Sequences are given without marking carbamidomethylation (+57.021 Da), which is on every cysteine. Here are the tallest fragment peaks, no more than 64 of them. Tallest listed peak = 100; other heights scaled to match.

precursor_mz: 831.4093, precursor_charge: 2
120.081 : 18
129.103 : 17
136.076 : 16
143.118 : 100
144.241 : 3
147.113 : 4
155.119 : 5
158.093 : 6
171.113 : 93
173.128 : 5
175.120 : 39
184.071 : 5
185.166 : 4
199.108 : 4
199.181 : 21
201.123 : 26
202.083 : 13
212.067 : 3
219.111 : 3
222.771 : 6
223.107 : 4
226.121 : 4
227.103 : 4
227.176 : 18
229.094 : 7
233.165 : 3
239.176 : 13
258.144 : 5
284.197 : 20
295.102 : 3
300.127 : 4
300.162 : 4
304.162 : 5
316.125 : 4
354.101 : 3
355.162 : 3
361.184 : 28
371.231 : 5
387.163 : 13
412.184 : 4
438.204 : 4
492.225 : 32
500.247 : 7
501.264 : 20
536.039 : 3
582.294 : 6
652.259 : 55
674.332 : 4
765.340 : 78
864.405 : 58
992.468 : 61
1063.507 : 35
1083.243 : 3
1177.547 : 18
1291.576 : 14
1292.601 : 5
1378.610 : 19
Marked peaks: 175.120 is y1 +R; 304.162 is y2 +E; 361.184 is y3 +G; 492.225 is y4 +M; 652.259 is y5 +C; 765.340 is y6 +L; 864.405 is y7 +V; 992.468 is y8 +Q; 1063.507 is y9 +A; 1177.547 is y10 +N; 171.113 is b2 +AV; 284.197 is b3 +L; 371.231 is b4 +S; 158.093 is y1-NH3; 582.294 is b6-NH3; 143.118 is a2; 173.128 is internal LS-CO; 184.071 is internal SN-H2O; 201.123 is internal LS; 202.083 is internal SN; 229.094 is internal NN; 316.125 is internal SNN; 387.163 is internal SNNA
Best candidate: AVLSNNAQVLCMGER (prob. 0.99)
Mods: only the fixed ones; Formula: C67H116N22O23S2; Calculated mass: 1660.8025 Da; Precursor error: +0.9 ppm; Share of listed intensity explained: 74%; Protein match: Ribose 5-phosphate isomerase (SMACR_07349, A0A8S8ZR14); Location: 109-123; Measured neutral mass: 1660.804 Da; Residues whose order the peaks leave open: A1-V2

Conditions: Taxon: Sordaria macrospora. Sample conditions: material: mycelium, biotin affinity-enriched proteins; medium: Biomalt maize medium. Proteins were subjected to digestion with trypsin. Acquired on Q Exactive HF. Peaks come from MaxQuant's processed lists, in which most multiply charged fragments are given as 1+.